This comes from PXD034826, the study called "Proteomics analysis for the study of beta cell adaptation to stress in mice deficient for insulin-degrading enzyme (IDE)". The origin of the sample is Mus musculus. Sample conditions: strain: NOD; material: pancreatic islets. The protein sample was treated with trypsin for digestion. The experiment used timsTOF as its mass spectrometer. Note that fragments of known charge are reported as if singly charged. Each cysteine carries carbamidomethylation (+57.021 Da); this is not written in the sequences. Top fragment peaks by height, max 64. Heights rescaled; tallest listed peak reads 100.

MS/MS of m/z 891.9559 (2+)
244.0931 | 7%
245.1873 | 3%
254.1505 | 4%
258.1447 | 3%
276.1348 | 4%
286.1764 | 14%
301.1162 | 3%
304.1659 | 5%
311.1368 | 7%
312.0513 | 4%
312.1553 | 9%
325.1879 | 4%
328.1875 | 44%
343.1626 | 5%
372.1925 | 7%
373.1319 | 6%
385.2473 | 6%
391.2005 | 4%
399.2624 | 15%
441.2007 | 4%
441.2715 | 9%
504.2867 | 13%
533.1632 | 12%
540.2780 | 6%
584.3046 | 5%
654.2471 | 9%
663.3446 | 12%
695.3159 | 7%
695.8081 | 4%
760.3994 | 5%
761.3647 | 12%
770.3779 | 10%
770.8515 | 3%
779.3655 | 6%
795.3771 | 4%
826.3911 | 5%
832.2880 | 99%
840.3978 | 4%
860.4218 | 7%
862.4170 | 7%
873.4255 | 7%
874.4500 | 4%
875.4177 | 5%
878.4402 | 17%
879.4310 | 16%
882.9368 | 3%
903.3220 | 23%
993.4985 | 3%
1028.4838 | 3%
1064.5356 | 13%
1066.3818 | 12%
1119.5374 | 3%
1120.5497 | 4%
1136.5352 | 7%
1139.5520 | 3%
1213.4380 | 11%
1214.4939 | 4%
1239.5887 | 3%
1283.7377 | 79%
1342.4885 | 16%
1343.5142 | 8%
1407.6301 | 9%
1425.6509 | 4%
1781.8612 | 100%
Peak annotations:
304.1659 → y2
328.1875 → b3
391.2005 → y3
504.2867 → y4
1064.5356 → b9
What it could be:
1) DVLKQFFEGSQLSER (prob. 90%)
Modifications: none; Elemental formula: C79H123N21O26; Theoretical neutral mass: 1781.8948 Da; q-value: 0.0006; From protein: Enamelin (Enam, O55196); Protein positions: 1132-1146; Precursor neutral mass: 1781.897 Da; Residues the ladder does not order: D1-L3, K4-G9, S10-Q11, E14-R15